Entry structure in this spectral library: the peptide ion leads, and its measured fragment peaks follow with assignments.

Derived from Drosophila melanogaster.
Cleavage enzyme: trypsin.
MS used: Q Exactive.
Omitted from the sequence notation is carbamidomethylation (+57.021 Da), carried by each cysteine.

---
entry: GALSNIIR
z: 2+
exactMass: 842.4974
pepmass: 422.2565
ions:
- mz: 101.071
  intensity: 22
  ion: "a2+"
- mz: 102.055
  intensity: 6
- mz: 110.072
  intensity: 28
- mz: 116.071
  intensity: 5
- mz: 120.081
  intensity: 100
- mz: 128.107
  intensity: 10
- mz: 129.066
  intensity: 15
  ion: "b2+"
- mz: 130.087
  intensity: 7
- mz: 136.076
  intensity: 21
- mz: 143.118
  intensity: 30
- mz: 147.113
  intensity: 10
- mz: 153.066
  intensity: 8
- mz: 157.133
  intensity: 6
- mz: 158.093
  intensity: 6
  ion: "y1-NH3+"
- mz: 171.112
  intensity: 38
- mz: 173.129
  intensity: 31
- mz: 175.119
  intensity: 55
  ion: "y1+"
- mz: 183.113
  intensity: 6
- mz: 197.129
  intensity: 7
- mz: 200.104
  intensity: 7
- mz: 201.123
  intensity: 26
- mz: 251.150
  intensity: 10
- mz: 254.150
  intensity: 6
- mz: 257.197
  intensity: 12
- mz: 267.149
  intensity: 7
- mz: 272.171
  intensity: 26
- mz: 288.202
  intensity: 13
  ion: "y2+"
- mz: 325.224
  intensity: 8
- mz: 362.207
  intensity: 6
- mz: 368.245
  intensity: 6
- mz: 401.287
  intensity: 29
  ion: "y3+"
- mz: 412.753
  intensity: 9
- mz: 472.289
  intensity: 89
- mz: 485.280
  intensity: 24
- mz: 509.282
  intensity: 34
- mz: 515.320
  intensity: 17
- mz: 532.326
  intensity: 14
- mz: 571.355
  intensity: 25
- mz: 585.339
  intensity: 9
  ion: "y5-NH3+"
- mz: 594.363
  intensity: 10
- mz: 602.361
  intensity: 72
  ion: "y5+"
- mz: 628.374
  intensity: 11
- mz: 672.406
  intensity: 84
- mz: 674.403
  intensity: 8
- mz: 715.448
  intensity: 10
  ion: "y6+"
- mz: 716.443
  intensity: 29
- mz: 725.423
  intensity: 23
- mz: 743.443
  intensity: 19
Probability: 99%

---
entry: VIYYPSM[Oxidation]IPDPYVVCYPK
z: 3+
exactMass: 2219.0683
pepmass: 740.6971
ions:
- mz: 119.050
  intensity: 2
- mz: 120.081
  intensity: 4
- mz: 129.102
  intensity: 3
  ion: "y1-H2O+"
- mz: 136.076
  intensity: 42
  ion: "imm. Y"
- mz: 147.112
  intensity: 3
  ion: "y1+"
- mz: 175.119
  intensity: 2
- mz: 185.092
  intensity: 10
  ion: "internal PS"
- mz: 185.165
  intensity: 36
  ion: "a2+"
- mz: 197.129
  intensity: 3
- mz: 213.087
  intensity: 21
  ion: "internal PD"
- mz: 213.160
  intensity: 30
  ion: "b2+"
- mz: 215.139
  intensity: 3
- mz: 226.155
  intensity: 3
  ion: "y2-H2O+"
- mz: 233.129
  intensity: 23
  ion: "internal YP-CO"
- mz: 235.075
  intensity: 3
  ion: "internal SM[Oxidation]"
- mz: 239.088
  intensity: 2
- mz: 243.135
  intensity: 5
- mz: 244.166
  intensity: 21
  ion: "y2+"
- mz: 249.160
  intensity: 29
- mz: 250.118
  intensity: 2
- mz: 260.106
  intensity: 2
  ion: "internal VC"
- mz: 261.124
  intensity: 15
  ion: "internal YP"
- mz: 277.154
  intensity: 22
- mz: 299.138
  intensity: 11
  ion: "internal YY-CO"
- mz: 314.116
  intensity: 11
  ion: "internal PSM[Oxidation]-H2O"
- mz: 322.187
  intensity: 13
- mz: 324.193
  intensity: 2
- mz: 327.132
  intensity: 4
  ion: "internal YY"
- mz: 331.203
  intensity: 6
- mz: 332.127
  intensity: 26
  ion: "internal PSM[Oxidation]"
- mz: 333.155
  intensity: 2
- mz: 341.217
  intensity: 2
- mz: 356.216
  intensity: 2
- mz: 358.140
  intensity: 2
- mz: 359.174
  intensity: 3
  ion: "internal VVC"
- mz: 360.192
  intensity: 8
  ion: "internal PYV"
- mz: 376.152
  intensity: 2
  ion: "internal DPY"
- mz: 376.223
  intensity: 20
  ion: "b3+"
- mz: 398.761
  intensity: 3
- mz: 406.197
  intensity: 17
- mz: 407.237
  intensity: 5
- mz: 417.216
  intensity: 9
- mz: 423.167
  intensity: 2
  ion: "internal VCY"
- mz: 426.700
  intensity: 4
- mz: 445.211
  intensity: 28
  ion: "internal PSM[Oxidation]I"
- mz: 459.261
  intensity: 2
  ion: "internal PYVV"
- mz: 473.205
  intensity: 2
  ion: "internal M[Oxidation]IPD"
- mz: 495.190
  intensity: 4
  ion: "internal YPSM[Oxidation]"
- mz: 498.340
  intensity: 6
- mz: 505.269
  intensity: 2
- mz: 511.291
  intensity: 2
  ion: "a4+"
- mz: 514.263
  intensity: 4
- mz: 516.284
  intensity: 2
- mz: 519.281
  intensity: 3
- mz: 539.287
  intensity: 4
  ion: "b4+"
- mz: 544.280
  intensity: 7
- mz: 567.257
  intensity: 14
  ion: "y4+"
- mz: 572.273
  intensity: 4
  ion: "internal PDPYV"
- mz: 580.280
  intensity: 3
- mz: 596.347
  intensity: 2
- mz: 608.274
  intensity: 5
- mz: 640.246
  intensity: 4
- mz: 643.344
  intensity: 3
- mz: 657.280
  intensity: 11
- mz: 666.328
  intensity: 25
  ion: "y5+"
- mz: 671.343
  intensity: 2
  ion: "internal PDPYVV"
- mz: 697.301
  intensity: 2
- mz: 705.362
  intensity: 3
  ion: "b6-H2O+"
- mz: 707.339
  intensity: 5
- mz: 734.385
  intensity: 38
- mz: 765.394
  intensity: 39
  ion: "y6+"
- mz: 767.392
  intensity: 2
- mz: 771.334
  intensity: 4
- mz: 782.347
  intensity: 6
- mz: 795.503
  intensity: 8
- mz: 820.354
  intensity: 2
- mz: 832.386
  intensity: 2
- mz: 842.408
  intensity: 2
  ion: "a7+"
- mz: 842.898
  intensity: 4
- mz: 845.420
  intensity: 3
- mz: 852.390
  intensity: 2
  ion: "b7-H2O+"
- mz: 863.426
  intensity: 31
- mz: 870.407
  intensity: 10
  ion: "b7+"
- mz: 899.392
  intensity: 2
- mz: 928.454
  intensity: 17
  ion: "y7+"
- mz: 930.464
  intensity: 2
- mz: 962.493
  intensity: 41
- mz: 979.586
  intensity: 7
- mz: 983.471
  intensity: 3
- mz: 994.436
  intensity: 4
- mz: 1025.513
  intensity: 100
  ion: "y8+"
- mz: 1027.507
  intensity: 7
- mz: 1075.580
  intensity: 12
- mz: 1077.594
  intensity: 2
- mz: 1140.531
  intensity: 7
  ion: "y9+"
- mz: 1186.597
  intensity: 1
- mz: 1204.623
  intensity: 13
- mz: 1237.590
  intensity: 73
  ion: "y10+"
- mz: 1239.598
  intensity: 4
- mz: 1648.883
  intensity: 2
Probability: 99%

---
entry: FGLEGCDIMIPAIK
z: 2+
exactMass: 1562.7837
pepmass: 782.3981
ions:
- mz: 102.055
  intensity: 2
  ion: "imm. E"
- mz: 104.053
  intensity: 3
  ion: "imm. M"
- mz: 110.072
  intensity: 1
- mz: 120.081
  intensity: 15
  ion: "imm. F"
- mz: 129.102
  intensity: 4
  ion: "y1-H2O+"
- mz: 130.086
  intensity: 3
  ion: "y1-NH3+"
- mz: 133.043
  intensity: 1
  ion: "imm. C(cam)"
- mz: 136.076
  intensity: 1
- mz: 141.103
  intensity: 2
  ion: "internal PA-CO"
- mz: 143.118
  intensity: 6
  ion: "internal GL-CO"
- mz: 147.113
  intensity: 7
  ion: "y1+"
- mz: 169.097
  intensity: 10
  ion: "internal PA"
- mz: 171.113
  intensity: 6
  ion: "internal GL"
- mz: 175.119
  intensity: 3
- mz: 177.102
  intensity: 3
  ion: "a2+"
- mz: 183.149
  intensity: 2
- mz: 205.097
  intensity: 15
  ion: "b2+"
- mz: 215.139
  intensity: 4
  ion: "internal LE-CO"
- mz: 242.185
  intensity: 1
  ion: "y2-H2O+"
- mz: 243.133
  intensity: 6
  ion: "internal LE"
- mz: 260.197
  intensity: 9
  ion: "y2+"
- mz: 273.159
  intensity: 4
- mz: 282.181
  intensity: 9
  ion: "internal IPA"
- mz: 300.156
  intensity: 5
  ion: "internal GLE"
- mz: 318.181
  intensity: 8
  ion: "b3+"
- mz: 329.090
  intensity: 1
- mz: 331.233
  intensity: 3
  ion: "y3+"
- mz: 333.087
  intensity: 2
  ion: "internal GCD"
- mz: 334.140
  intensity: 1
- mz: 360.157
  intensity: 2
  ion: "internal DIM"
- mz: 384.190
  intensity: 1
- mz: 389.147
  intensity: 1
  ion: "internal CDI"
- mz: 402.202
  intensity: 1
- mz: 419.228
  intensity: 3
  ion: "a4+"
- mz: 428.287
  intensity: 100
  ion: "y4+"
- mz: 444.118
  intensity: 3
- mz: 447.224
  intensity: 3
  ion: "b4+"
- mz: 473.242
  intensity: 1
  ion: "internal DIMI"
- mz: 486.731
  intensity: 2
- mz: 529.210
  intensity: 1
- mz: 541.369
  intensity: 8
  ion: "y5+"
- mz: 557.201
  intensity: 4
- mz: 577.208
  intensity: 4
- mz: 588.311
  intensity: 1
- mz: 617.795
  intensity: 3
- mz: 672.409
  intensity: 14
  ion: "y6+"
- mz: 690.289
  intensity: 5
- mz: 735.376
  intensity: 3
- mz: 779.305
  intensity: 3
  ion: "b7+"
- mz: 785.492
  intensity: 6
  ion: "y7+"
- mz: 791.345
  intensity: 1
- mz: 795.363
  intensity: 5
- mz: 809.366
  intensity: 1
- mz: 819.340
  intensity: 2
- mz: 847.363
  intensity: 1
- mz: 864.404
  intensity: 2
- mz: 869.423
  intensity: 1
- mz: 892.377
  intensity: 2
- mz: 900.521
  intensity: 12
  ion: "y8+"
- mz: 903.427
  intensity: 1
- mz: 910.339
  intensity: 1
- mz: 951.492
  intensity: 1
- mz: 972.449
  intensity: 2
- mz: 1000.447
  intensity: 5
- mz: 1023.424
  intensity: 2
  ion: "b9+"
- mz: 1024.444
  intensity: 7
- mz: 1060.553
  intensity: 6
  ion: "y9+"
- mz: 1082.046
  intensity: 1
- mz: 1085.532
  intensity: 1
- mz: 1113.519
  intensity: 5
- mz: 1117.572
  intensity: 36
  ion: "y10+"
- mz: 1119.567
  intensity: 3
- mz: 1134.574
  intensity: 1
- mz: 1136.511
  intensity: 2
  ion: "b10+"
- mz: 1137.530
  intensity: 4
- mz: 1228.598
  intensity: 2
  ion: "y11-H2O+"
- mz: 1234.586
  intensity: 11
- mz: 1235.569
  intensity: 2
- mz: 1246.630
  intensity: 9
- mz: 1247.609
  intensity: 10
Probability: 99%